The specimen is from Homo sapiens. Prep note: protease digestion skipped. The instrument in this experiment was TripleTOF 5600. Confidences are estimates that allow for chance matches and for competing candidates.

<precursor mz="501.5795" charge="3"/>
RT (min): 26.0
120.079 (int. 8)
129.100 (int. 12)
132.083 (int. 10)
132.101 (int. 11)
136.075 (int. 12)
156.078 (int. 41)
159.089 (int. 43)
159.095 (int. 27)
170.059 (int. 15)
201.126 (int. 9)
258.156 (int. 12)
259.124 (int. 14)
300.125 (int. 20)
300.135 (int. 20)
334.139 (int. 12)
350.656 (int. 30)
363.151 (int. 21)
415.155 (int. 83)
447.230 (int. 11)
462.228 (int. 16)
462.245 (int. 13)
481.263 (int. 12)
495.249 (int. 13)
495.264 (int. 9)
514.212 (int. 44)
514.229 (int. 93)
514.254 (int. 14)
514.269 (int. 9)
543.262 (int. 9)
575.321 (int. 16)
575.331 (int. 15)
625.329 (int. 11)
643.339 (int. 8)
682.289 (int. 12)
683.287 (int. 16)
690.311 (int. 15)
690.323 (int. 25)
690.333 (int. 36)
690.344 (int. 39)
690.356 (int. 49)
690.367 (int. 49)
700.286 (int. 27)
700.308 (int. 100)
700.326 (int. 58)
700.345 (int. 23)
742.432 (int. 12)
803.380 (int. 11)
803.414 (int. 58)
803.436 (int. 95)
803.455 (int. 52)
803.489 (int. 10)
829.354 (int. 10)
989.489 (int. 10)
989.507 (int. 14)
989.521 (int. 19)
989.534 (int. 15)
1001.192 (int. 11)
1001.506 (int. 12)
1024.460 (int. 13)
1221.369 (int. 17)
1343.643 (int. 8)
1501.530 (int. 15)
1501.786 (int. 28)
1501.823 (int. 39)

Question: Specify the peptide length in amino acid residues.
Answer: Number of residues: 13.

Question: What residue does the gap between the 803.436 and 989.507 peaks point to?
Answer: A residue mass of 186.079, that of tryptophan (W), matches the observed gap of 186.071.

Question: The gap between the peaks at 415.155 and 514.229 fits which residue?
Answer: A difference of 99.074 is observed; it matches valine (V), residue mass 99.068.

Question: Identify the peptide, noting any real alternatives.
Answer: DLKGEFIWVDGSH
Match probability: 99%

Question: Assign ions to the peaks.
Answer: 156.078 [y1] | 300.135 [y3] | 415.155 [y4] | 514.229 [y5] | 700.308 [y6] | 350.656 [y6²⁺] | 690.344 [b6] | 803.436 [b7] | 989.507 [b8] | 495.264 [b8²⁺] | 682.289 [y6-H2O] | 201.126 [a2] | 334.139 [int GEF] | 514.269 [int IWVD] | 120.079 [F immonium] | 159.089 [W immonium]

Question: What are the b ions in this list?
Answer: b6, b7 and b8.

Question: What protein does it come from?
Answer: Low affinity immunoglobulin epsilon Fc receptor (FCER2, P06734), residues 227 to 239.